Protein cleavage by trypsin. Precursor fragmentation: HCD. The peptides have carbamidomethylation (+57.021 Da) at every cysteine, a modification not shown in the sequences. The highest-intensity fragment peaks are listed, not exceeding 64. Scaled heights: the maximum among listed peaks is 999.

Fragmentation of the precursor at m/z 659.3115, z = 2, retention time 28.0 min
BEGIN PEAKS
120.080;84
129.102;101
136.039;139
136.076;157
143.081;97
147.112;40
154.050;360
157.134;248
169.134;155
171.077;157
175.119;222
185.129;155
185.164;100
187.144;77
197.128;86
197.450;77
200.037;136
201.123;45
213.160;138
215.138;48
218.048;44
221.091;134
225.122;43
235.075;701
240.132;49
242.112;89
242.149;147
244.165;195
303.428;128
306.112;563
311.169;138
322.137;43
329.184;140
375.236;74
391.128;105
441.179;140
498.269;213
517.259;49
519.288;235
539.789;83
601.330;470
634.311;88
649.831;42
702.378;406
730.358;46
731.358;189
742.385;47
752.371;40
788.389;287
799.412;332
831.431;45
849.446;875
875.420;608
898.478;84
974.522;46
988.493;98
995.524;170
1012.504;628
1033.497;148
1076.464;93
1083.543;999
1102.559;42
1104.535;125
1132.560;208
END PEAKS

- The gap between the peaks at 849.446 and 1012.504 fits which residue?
  The gap is 163.058, which matches tyrosine (Y), residue mass 163.063.

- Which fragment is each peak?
    120.080 immonium F
  136.076 immonium Y
  171.077 b2-CH4SO
  175.119 y1
  201.123 int TV
  235.075 b2
  242.112 b3-CH4SO
  306.112 b3
  375.236 y3
  601.330 y5
  702.378 y6
  831.431 y7-H2O
  849.446 y7
  1012.504 y8
  1083.543 y9

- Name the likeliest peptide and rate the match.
  SM[Oxidation]AYFTPETVR
Probability correct: 0.99

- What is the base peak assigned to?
  For m/z 1083.543, the assignment is y9: the last 9 residues (AYFTPETVR), charge 1+.

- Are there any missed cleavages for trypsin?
  There are none.

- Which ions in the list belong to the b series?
  b2 and b3.

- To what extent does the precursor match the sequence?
  Against the calculated m/z of 659.3108, the error is +1.0 ppm.